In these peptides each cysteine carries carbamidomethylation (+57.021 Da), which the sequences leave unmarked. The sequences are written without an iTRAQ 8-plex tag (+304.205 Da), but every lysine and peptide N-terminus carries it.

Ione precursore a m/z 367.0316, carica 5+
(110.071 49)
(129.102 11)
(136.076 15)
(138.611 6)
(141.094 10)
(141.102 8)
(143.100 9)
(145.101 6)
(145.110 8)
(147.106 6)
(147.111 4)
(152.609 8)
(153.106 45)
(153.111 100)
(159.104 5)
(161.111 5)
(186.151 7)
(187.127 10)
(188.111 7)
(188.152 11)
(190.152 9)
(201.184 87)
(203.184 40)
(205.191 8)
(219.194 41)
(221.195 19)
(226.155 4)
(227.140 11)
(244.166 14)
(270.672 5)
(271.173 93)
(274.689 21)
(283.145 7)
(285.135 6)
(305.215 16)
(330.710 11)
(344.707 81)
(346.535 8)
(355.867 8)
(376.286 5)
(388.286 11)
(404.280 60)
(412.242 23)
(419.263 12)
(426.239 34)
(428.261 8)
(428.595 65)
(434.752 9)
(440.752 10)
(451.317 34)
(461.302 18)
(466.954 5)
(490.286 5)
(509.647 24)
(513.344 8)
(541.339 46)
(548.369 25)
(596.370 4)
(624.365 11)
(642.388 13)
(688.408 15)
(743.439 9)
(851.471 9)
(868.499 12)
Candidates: {"VHFYKPK": "99%"}
Molecular formula: C67[13C]21H139N20[15N]3O18
Monoisotopic mass: 1830.1284 Da
Error: -3.7 ppm
Share of listed intensity explained: 47%
Cleavages seen: 6 of 6
Observed mass: 1830.122 Da
Residues the ladder does not order: none
Annotation: 451.317 [y1]; 548.369 [y2]; 274.689 [y2++]; 404.280 [b1]; 541.339 [b2]; 271.173 [b2++]; 688.408 [b3]; 344.707 [b3++]; 851.471 [b4]; 426.239 [b4++]; 642.388 [b5++]; 428.595 [b5+++]; 376.286 [a1]; 513.344 [a2]; 285.135 [int(HF)]; 596.370 [int(YK)]; 743.439 [int(FYK)]; 110.071 [H immonium]; 136.076 [Y immonium]; 305.215 [whole tag]

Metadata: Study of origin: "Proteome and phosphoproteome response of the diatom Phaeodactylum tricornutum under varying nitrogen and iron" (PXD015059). The sample originates from Phaeodactylum tricornutum. Sample details: material: cells; fraction: fraction 1. Data acquired on LTQ Orbitrap Velos.